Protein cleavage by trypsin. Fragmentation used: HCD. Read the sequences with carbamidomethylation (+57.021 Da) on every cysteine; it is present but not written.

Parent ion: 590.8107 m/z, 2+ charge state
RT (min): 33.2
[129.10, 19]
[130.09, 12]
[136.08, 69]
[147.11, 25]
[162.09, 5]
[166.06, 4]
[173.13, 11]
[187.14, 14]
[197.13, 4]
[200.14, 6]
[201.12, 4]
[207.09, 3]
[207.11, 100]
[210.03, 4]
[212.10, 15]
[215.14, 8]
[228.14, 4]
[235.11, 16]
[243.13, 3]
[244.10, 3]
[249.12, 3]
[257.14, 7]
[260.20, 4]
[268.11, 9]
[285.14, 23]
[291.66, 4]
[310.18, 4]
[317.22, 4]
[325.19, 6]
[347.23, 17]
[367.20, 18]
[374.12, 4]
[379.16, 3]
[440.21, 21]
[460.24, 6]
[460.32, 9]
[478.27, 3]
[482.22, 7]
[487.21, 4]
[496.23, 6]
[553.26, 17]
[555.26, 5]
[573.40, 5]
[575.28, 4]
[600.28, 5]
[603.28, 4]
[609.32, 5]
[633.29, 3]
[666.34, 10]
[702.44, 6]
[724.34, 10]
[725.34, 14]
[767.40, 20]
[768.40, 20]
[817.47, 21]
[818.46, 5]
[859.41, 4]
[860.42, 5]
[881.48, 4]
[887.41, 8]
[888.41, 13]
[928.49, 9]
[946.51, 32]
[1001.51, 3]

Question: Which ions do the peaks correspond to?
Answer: 147.11: y1 +K, 260.20: y2 +L, 347.23: y3 +S, 460.32: y4 +I, 573.40: y5 +I, 702.44: y6 +E, 817.47: y7 +D, 946.51: y8 +E, 235.11: b2 +SF, 129.10: y1-H2O, 130.09: y1-NH3, 928.49: y8-H2O, 207.11: a2, 374.12: internal EDE, 487.21: internal EDEI

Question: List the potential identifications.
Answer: SFEDEIISLK - near certain, 99%
Probable second peptide in the scan: FHPNIDYLTLADGYK [z=3] - 285.14: b2, 310.18: y2, 367.20: y3, 482.22: y4, 496.23: b4, 553.26: y5, 609.32: b5, 666.34: y6, 724.34: b6, 767.40: y7, 887.41: b7